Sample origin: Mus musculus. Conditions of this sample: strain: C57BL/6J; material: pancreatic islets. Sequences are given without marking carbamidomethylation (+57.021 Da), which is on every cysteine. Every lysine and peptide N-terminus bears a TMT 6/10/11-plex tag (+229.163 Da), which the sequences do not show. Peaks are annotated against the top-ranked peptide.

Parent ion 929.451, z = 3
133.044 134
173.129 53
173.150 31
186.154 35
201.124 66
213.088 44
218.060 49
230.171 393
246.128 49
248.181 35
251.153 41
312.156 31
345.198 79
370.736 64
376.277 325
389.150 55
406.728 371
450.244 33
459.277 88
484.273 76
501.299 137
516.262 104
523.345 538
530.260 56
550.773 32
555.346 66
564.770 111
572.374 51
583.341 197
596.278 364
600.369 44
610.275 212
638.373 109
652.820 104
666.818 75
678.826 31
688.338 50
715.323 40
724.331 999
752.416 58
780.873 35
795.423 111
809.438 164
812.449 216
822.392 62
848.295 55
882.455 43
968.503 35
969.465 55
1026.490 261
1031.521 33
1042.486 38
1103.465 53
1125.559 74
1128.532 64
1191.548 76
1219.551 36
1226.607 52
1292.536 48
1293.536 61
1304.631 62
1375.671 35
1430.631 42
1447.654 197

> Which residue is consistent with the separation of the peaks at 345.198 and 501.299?
A gap of 156.101 fits arginine (R), residue mass 156.101.

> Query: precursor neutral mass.
Neutral mass = 3 × (m/z − 1.00728) = 2785.331 Da.

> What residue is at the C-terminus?
Lysine, K.

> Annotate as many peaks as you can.
imm. C(cam) 133.044, int. TV-28 173.129, int. TV 201.124, int. PD 213.088, int. GC 218.060, cleaved tag 230.171, b2(2+) 251.153, int. VPD 312.156, b1 345.198, y1 376.277, int. CIN(+0.98) 389.150, b5(2+) 406.728, b6(2+) 450.244, b2-17 484.273, b2 501.299, y2 523.345, b7(2+) 530.260, a3 572.374, b3-17 583.341, b3 600.369, b8(2+) 610.275, y3 638.373, b9(2+) 666.818, b10-18(2+) 715.323, b10(2+) 724.331, y4 752.416, b11(2+) 780.873, b5-17 795.423, y5 809.438, b5 812.449, b12-18(2+) 822.392, b6-17 882.455, y6 969.465, y7 1026.490, b7-17 1042.486, y8 1125.559, a8 1191.548, b8 1219.551, y9 1226.607, b10-17 1430.631, b10 1447.654

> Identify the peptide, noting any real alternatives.
DRVPDSCCIN(+0.98)ITVGCGNDFK
Estimated confidence: secure, 99%
Competing matches: none

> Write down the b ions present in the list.
b1, b2, b3, b5, b6, b7, b8, b9, b10 and b11.